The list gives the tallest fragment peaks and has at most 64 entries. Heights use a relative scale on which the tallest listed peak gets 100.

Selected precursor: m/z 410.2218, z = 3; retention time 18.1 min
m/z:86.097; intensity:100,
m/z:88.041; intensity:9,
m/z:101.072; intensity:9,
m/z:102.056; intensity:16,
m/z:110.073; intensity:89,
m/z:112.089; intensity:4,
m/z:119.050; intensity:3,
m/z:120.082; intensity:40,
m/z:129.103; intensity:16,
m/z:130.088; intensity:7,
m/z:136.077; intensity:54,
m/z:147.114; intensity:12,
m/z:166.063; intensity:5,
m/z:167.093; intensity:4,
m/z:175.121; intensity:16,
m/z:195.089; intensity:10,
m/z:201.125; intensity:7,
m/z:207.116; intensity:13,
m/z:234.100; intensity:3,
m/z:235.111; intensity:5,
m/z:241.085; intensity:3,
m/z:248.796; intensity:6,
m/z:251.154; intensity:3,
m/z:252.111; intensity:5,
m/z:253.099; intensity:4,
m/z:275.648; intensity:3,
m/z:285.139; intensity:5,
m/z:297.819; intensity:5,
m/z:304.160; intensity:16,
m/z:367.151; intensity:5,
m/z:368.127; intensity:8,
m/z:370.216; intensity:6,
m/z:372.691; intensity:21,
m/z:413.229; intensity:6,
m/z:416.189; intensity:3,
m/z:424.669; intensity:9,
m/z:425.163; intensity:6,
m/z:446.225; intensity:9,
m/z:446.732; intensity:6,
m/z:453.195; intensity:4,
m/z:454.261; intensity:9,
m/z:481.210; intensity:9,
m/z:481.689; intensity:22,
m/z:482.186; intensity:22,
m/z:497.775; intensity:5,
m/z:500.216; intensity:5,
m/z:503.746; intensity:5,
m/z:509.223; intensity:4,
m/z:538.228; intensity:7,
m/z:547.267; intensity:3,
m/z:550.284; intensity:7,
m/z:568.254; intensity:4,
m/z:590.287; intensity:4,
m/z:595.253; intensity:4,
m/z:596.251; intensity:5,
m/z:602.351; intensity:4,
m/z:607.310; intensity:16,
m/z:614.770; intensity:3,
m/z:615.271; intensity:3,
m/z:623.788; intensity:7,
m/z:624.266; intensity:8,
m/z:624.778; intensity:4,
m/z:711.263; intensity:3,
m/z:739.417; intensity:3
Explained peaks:
| m/z | ion |
|---|---|
| 147.114 | y1 |
| 602.351 | y6 |
| 739.417 | y7 |
| 370.216 | y7^2 |
| 454.261 | y9^2 |
| 497.775 | y10^2 |
| 235.111 | b2 |
| 129.103 | y1-H2O |
| 130.088 | y1-NH3 |
| 207.116 | a2 |
| 88.041 | Imm-D |
| 110.073 | Imm-H |
| 136.077 | Imm-Y |
Proposed sequence: YASPAHAVDAVK
Conf.: more likely than not, 65%
Not ruled out: none of these (less likely, 35%)

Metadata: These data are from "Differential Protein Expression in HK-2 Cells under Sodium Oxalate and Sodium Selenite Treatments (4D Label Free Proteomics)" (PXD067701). Taxonomy: Homo sapiens. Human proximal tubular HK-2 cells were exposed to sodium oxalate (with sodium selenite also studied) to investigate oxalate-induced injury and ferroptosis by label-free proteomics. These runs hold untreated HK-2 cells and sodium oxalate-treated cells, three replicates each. Conditions of this sample: strain: HK-2; material: cells; treatment: sodium oxalate. The protease here was trypsin. How were the spectra acquired? On Q Exactive, using HCD.